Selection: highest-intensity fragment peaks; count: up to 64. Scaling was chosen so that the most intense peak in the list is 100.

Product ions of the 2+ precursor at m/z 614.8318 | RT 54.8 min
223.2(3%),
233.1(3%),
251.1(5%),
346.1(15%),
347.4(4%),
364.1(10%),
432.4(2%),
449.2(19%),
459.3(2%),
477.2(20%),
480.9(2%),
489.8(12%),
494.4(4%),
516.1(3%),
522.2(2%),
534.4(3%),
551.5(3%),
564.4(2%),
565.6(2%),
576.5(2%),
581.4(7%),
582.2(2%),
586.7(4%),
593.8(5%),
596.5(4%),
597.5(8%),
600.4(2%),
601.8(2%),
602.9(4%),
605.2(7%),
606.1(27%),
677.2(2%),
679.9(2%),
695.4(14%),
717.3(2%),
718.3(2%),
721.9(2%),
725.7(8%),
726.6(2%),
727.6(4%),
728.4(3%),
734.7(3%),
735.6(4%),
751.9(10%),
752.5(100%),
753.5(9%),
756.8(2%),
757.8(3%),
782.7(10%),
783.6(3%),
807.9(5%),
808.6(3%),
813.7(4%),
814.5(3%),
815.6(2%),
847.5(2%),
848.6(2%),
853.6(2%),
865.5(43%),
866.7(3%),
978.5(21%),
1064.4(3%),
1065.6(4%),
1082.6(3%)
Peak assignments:
y4	494.4
y5	581.4
y6	695.4
y7	752.5
y8	865.5
y9	978.5
y9(2+)	489.8
b2	251.1
b3	364.1
b4	477.2
b5	534.4
b10	1082.6
y8-H2O	847.5
b2-H2O	233.1
b3-H2O	346.1
b4-H2O	459.3
b7-NH3	718.3
a2	223.2
a4	449.2
parent-H2O(2+)	606.1
y5 iso1	582.2
y7 iso1	753.5
y8 iso1	866.7
Peptide call: YSLIGNSFTVK, probability 99%
Mods: none | Chemical formula: C57H89N13O17 | Monoisotopic mass: 1227.6499 Da | Mass error: -0.7 ppm | Matched intensity: 69% | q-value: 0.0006 | Measured neutral mass: 1227.649 Da | Stretches of unproven order: Y1-S2, F8-V10

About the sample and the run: Material from Magallana gigas was analysed. The sample was digested using trypsin. Method used for fragmentation: CID. Fragment tolerance: 0.5 m/z.